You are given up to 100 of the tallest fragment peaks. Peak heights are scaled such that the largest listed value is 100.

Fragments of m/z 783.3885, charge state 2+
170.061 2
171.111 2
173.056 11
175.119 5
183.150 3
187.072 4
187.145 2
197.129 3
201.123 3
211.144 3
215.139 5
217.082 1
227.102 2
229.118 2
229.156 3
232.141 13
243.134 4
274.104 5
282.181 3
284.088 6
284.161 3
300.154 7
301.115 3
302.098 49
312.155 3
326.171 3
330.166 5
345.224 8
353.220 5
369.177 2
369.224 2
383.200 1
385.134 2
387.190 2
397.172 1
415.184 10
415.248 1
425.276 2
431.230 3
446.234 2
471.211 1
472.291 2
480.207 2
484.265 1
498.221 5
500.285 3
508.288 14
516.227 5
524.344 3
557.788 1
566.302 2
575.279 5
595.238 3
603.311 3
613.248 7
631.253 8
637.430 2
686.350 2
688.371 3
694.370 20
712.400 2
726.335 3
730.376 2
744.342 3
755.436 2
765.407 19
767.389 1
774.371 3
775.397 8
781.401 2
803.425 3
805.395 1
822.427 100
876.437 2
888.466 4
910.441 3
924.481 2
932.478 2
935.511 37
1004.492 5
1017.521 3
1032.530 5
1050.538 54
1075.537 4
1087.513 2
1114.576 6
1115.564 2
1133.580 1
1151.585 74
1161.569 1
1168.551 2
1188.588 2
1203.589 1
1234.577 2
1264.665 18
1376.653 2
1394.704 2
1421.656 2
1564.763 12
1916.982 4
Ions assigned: 175.119 [y1 +R], 232.141 [y2 +G], 345.224 [y3 +L], 508.288 [y4 +Y], 694.370 [y5 +W], 765.407 [y6 +A], 822.427 [y7 +G], 935.511 [y8 +I], 1050.538 [y9 +D], 1151.585 [y10 +T], 1264.665 [y11 +L], 173.056 [b2 +DG], 302.098 [b3 +E], 415.184 [b4 +L], 516.227 [b5 +T], 631.253 [b6 +D], 744.342 [b7 +I], 805.395 [y7-NH3], 1032.530 [y9-H2O], 1133.580 [y10-H2O], 284.088 [b3-H2O], 397.172 [b4-H2O], 498.221 [b5-H2O], 613.248 [b6-H2O], 726.335 [b7-H2O], 274.104 [a3], 387.190 [a4], 171.111 [internal-IG], 187.072 [internal-GE], 187.145 [internal-LT-CO], 197.129 [internal-LT-H2O], 201.123 [internal-DI-CO], 215.139 [internal-LT], 217.082 [internal-TD], 229.118 [internal-DI], 243.134 [internal-EL], 300.154 [internal-GEL], 312.155 [internal-LTD-H2O], 330.166 [internal-LTD]
Rank 1: DGELTDIGAWYLGR (prob. 90%)
Modified residues: none; Mass error: +6.6 ppm; Explained intensity: 76%; Bonds covered: 12 of 13; Protein: Asl1-like glycosyl hydrolase catalytic domain-containing protein (SMACR_07269, A0A8S8ZTB0); Observed mass: 1564.762 Da

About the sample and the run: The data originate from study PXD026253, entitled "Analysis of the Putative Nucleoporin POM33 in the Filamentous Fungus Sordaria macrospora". Species of origin: Sordaria macrospora. Experimental condition: material: mycelium; medium: biomalt maize medium (BMM), liquid; time: 3 days growth; extract: anti-TagRFP-T pulldown, in-gel tryptic digest. Protease: trypsin. Data were collected on Q Exactive HF. Peaks come from MaxQuant's processed lists, in which most multiply charged fragments are given as 1+.